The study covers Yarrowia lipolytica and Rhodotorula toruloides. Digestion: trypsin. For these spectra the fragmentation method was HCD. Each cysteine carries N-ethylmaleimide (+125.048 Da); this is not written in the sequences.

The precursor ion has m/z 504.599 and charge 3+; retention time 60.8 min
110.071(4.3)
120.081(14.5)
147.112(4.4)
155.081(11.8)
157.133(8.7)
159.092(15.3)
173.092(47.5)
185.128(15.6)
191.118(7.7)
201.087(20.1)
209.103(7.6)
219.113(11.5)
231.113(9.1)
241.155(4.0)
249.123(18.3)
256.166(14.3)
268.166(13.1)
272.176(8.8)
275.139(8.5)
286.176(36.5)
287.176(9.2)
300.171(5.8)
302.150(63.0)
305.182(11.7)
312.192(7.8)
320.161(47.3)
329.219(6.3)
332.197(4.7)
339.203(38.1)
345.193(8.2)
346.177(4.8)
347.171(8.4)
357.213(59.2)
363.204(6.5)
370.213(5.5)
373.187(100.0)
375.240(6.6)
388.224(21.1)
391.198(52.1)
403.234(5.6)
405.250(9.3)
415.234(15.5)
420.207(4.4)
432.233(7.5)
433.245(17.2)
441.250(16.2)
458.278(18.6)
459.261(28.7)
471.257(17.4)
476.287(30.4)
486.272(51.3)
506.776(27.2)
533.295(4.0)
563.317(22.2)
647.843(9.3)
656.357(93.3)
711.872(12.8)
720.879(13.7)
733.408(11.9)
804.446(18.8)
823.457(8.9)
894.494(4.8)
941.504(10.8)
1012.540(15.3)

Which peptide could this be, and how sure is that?
AEWLAHASLLDGTK
Reliability: 0.99

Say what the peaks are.
110.071	immonium H
147.112	y1
159.092	immonium W
173.092	a2
201.087	b2
305.182	y3
420.207	y4
471.257	y9++
506.776	y10++
533.295	y5
563.317	y11++
647.843	y12-NH3++
656.357	y12++
711.872	y13-H2O++
720.879	y13++
733.408	y7
804.446	y8
941.504	y9
1012.540	y10

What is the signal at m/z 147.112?
The ion y1 gives the peak at m/z 147.112; it corresponds to the last residue (K), charge 1+.